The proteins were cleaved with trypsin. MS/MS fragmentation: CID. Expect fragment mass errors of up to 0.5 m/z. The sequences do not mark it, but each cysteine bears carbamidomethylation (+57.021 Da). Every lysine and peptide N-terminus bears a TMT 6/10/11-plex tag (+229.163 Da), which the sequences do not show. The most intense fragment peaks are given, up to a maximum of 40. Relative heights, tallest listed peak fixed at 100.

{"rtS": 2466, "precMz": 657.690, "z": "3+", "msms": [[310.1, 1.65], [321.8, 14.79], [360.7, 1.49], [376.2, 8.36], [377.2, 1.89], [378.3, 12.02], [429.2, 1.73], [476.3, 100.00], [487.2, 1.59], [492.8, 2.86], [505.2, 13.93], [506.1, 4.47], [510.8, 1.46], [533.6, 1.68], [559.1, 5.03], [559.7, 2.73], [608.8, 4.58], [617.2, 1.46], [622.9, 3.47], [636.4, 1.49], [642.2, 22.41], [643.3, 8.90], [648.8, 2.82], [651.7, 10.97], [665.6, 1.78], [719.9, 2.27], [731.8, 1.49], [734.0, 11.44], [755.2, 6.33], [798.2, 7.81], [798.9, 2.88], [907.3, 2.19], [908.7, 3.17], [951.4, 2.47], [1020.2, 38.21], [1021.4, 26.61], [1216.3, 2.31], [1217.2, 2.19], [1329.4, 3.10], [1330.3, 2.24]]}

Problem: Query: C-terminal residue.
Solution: Lysine [K].

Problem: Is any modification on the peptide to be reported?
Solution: The answer is no.

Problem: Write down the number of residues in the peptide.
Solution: 15 residues.

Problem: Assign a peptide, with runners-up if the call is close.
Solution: AQSTGGSSDPVLHEK
Match confidence: confident, 99%

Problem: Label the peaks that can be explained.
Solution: y3++ at 321.8, y1 at 376.2, y1 M+1 at 377.2, y4++ at 378.3, y6++ at 476.3, y2 at 505.2, y2 M+1 at 506.1, b10++ at 559.1, b11++ at 608.8, b4 at 617.2, y3 at 642.2, y3 M+1 at 643.3, precursor-H2O+++ at 651.7, b13++ at 734.0, y4 at 755.2, b14++ at 798.2, y6 at 951.4, b9 at 1020.2, b9 M+1 at 1021.4, b11 at 1216.3, b11 M+1 at 1217.2, b12 at 1329.4, b12 M+1 at 1330.3